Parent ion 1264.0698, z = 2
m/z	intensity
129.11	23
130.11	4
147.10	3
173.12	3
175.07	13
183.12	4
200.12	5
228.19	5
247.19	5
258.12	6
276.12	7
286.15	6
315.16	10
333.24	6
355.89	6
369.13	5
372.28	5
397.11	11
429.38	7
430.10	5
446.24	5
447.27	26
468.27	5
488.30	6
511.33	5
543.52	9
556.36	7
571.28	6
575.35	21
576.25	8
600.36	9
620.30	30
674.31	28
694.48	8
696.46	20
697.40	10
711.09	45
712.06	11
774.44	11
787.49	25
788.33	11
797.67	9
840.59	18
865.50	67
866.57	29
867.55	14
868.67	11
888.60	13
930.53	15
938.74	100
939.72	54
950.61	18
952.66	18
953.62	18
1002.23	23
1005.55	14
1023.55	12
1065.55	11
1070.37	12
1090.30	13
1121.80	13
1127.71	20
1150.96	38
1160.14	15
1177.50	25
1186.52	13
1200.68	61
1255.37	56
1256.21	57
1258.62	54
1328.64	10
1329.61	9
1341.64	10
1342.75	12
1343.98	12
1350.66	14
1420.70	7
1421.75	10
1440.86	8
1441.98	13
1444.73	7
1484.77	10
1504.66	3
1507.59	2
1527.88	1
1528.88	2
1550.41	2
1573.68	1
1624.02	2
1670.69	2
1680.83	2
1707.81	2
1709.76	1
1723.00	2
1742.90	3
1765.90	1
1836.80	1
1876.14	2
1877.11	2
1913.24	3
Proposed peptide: KVYNDGYDDDNYDYIVKNGEK (confidence 0.99)
Theoretical neutral mass: 2526.1187 Da; Precursor mass error: +2.5 ppm; Matched intensity: 29%; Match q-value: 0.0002; Species: Mus musculus; Order taken from the database: K1-V2, Y3-D5, G6-Y7, N11-Y12
Peaks accounted for:
1255.37: p-H2O^2
1150.96: y19^2
620.30: b5
674.31: y6
447.27: y4
787.49: y7
129.11: y1-H2O
575.35: y5
950.61: y8
840.59: b7
1342.75: y11
1070.37: b9
1065.55: y9
788.33: y7 isotope
315.16: y3-H2O
576.25: y5 isotope
276.12: y2
1444.73: b12-H2O
429.38: y4-H2O
258.12: y2-H2O
333.24: y3
488.30: b4-NH3
200.12: a2
228.19: b2
430.10: y4-NH3
147.10: y1
1836.80: b15-NH3

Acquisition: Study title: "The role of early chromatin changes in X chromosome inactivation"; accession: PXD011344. Source organism: Mus musculus. The sample: strain: TX1072 female embryonic stem cell line or derived clone; material: embryonic stem cell nuclear extract; extract: anti-FLAG immunoprecipitation, on-bead digest. Digest: trypsin. Fragmentation by HCD; spectra measured on Orbitrap Fusion. Fragment tolerance: 0.5 m/z.